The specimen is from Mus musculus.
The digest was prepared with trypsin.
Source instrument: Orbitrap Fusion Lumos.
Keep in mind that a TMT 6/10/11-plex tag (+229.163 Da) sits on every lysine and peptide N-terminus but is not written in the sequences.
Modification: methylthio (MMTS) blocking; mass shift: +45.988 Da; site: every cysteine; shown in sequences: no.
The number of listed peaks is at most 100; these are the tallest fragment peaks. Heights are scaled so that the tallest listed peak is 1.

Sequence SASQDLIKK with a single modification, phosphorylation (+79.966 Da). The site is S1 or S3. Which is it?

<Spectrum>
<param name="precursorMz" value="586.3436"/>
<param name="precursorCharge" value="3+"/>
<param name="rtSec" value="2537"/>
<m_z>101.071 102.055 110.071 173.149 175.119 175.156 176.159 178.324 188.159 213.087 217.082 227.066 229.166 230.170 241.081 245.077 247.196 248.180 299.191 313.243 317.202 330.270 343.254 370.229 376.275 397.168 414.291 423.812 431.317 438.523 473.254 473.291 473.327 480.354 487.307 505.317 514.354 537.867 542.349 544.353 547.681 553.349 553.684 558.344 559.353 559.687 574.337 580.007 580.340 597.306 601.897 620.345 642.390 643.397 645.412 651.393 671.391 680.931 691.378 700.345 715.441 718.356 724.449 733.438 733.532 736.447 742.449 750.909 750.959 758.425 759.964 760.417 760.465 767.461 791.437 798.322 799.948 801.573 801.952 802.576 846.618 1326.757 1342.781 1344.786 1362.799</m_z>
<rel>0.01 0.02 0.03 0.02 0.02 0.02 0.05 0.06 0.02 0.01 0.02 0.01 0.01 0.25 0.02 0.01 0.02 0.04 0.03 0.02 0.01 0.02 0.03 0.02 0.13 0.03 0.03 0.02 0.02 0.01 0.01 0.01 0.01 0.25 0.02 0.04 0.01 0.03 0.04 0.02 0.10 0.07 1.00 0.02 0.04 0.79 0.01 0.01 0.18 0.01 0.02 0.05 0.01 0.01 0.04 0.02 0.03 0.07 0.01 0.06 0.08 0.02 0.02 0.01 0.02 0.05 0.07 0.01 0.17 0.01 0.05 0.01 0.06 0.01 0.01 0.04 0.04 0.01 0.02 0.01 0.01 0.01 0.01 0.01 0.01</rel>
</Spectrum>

The fragment evidence, b1 at 397.168, y7++ at 645.412 and y8++ at 680.931, agrees with S1 but not with S3. The site is S1: S[Phospho]ASQDLIKK.

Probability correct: 95%
Peak identities:
  553.684 parent-H3PO4+++
  480.354 y4++
  230.170 intact tag
  580.340 parent-H2O+++
  376.275 y1
  680.931 y8++
  700.345 b5-H3PO4
  798.322 b5
  645.412 y7++
  397.168 b1
  537.867 y5++
  733.532 y2
  370.229 b2-H3PO4
  601.897 y6++
  423.812 y3++
  101.071 imm(Q)
  642.390 b8-H3PO4++
  691.378 b8++
  846.618 y3